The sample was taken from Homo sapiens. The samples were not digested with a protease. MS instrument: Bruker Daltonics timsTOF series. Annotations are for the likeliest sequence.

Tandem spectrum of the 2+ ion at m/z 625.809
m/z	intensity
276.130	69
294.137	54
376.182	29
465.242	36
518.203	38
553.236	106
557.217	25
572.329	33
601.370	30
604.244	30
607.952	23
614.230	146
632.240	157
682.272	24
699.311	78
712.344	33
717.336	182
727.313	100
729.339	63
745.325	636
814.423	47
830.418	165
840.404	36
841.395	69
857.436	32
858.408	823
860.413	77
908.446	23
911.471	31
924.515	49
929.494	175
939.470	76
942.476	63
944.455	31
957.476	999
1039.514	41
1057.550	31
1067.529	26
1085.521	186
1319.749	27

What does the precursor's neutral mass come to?
Mass (neutral) 1249.603 Da, computed as (m/z − 1.00728) × 2.

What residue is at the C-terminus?
Phenylalanine (F)

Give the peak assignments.
b4	518.203
b5	632.240
b6	745.325
b7	858.408
b8	957.476
b9	1085.521
y2-H2O	276.130
y3-NH3	376.182
b5-H2O	614.230
b6-H2O	727.313
b7-H2O	840.404
b8-H2O	939.470
b9-H2O	1067.529
a5	604.244
a6	717.336
a7	830.418
a8	929.494
a9	1057.550

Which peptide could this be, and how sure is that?
EECRNIIVQF (very high)

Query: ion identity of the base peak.
The m/z 957.476 peak is b8, meaning the first 8 residues (EECRNIIV), charge 1+.

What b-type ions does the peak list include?
b4, b5, b6, b7, b8 and b9.

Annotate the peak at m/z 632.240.
Peak at m/z 632.240, assigned b5: the first 5 residues (EECRN), charge 1+.